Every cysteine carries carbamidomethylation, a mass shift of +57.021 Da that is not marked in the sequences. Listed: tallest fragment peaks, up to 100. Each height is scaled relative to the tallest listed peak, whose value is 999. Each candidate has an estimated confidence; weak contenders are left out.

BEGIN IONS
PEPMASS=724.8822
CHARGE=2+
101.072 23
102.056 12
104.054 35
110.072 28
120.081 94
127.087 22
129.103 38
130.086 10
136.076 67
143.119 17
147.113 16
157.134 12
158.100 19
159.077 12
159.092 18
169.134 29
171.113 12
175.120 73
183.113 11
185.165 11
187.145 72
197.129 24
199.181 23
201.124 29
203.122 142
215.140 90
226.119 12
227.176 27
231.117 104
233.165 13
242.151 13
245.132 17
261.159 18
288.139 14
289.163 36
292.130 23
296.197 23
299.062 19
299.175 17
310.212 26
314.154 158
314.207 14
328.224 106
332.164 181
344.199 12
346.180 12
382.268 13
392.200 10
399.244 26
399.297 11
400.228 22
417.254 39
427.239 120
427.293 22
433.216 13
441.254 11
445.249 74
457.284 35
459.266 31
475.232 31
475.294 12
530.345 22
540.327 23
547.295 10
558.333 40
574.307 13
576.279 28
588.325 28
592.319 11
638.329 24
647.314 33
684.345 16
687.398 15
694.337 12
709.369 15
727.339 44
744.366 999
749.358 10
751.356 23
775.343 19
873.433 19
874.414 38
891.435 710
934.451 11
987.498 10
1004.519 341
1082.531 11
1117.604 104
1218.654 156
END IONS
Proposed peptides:
1. MVTLLFPATGENR [99%]
Mods: none
Elemental formula: C64H105N17O19S
Mass error: +0.4 ppm
Matched intensity: 83%
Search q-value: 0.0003
From protein: RNA polymerase-associated protein RapA (rapA, A0A3R8Z3N8)
Location: 29-41
Observed mass: 1447.750 Da
Stretches of unproven order: M1-V2, G10-E11
What each peak is: 175.12 = y1+, 289.16 = y2+, 475.23 = y4+, 576.28 = y5+, 647.31 = y6+, 744.37 = y7+, 891.44 = y8+, 1004.52 = y9+, 1117.60 = y10+, 1218.65 = y11+, 231.12 = b2+, 332.16 = b3+, 445.25 = b4+, 558.33 = b5+, 727.34 = y7-NH3+, 873.43 = y8-H2O+, 874.41 = y8-NH3+, 987.50 = y9-NH3+, 314.15 = b3-H2O+, 427.24 = b4-H2O+, 540.33 = b5-H2O+, 687.40 = b6-H2O+, 203.12 = a2+, 417.25 = a4+, 159.08 = internal TG, 183.11 = internal VT-H2O, 187.15 = internal TL-CO, 197.13 = internal TL-H2O, 199.18 = internal LL-CO, 201.12 = internal VT, 215.14 = internal TL, 227.18 = internal LL, 233.17 = internal LF-CO, 245.13 = internal FP, 261.16 = internal LF, 296.20 = internal VTL-H2O, 310.21 = internal TLL-H2O, 314.21 = internal VTL, 328.22 = internal TLL, 427.29 = internal VTLL, 475.29 = internal TLLF, 102.06 = Imm-E, 104.05 = Imm-M, 120.08 = Imm-F

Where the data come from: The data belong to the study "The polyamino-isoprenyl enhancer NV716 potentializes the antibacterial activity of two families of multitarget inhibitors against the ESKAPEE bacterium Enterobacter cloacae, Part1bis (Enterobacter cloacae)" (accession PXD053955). Taxon: Enterobacter cloacae. Experimental condition: strain: ATCC 23355; material: cell lysate; extract: streptavidin enrichment of click-labelled proteins. Protease used: trypsin. These spectra were measured on Q Exactive Plus. Processing: isotope clusters collapsed and converted to charge 1; other peaks left as measured.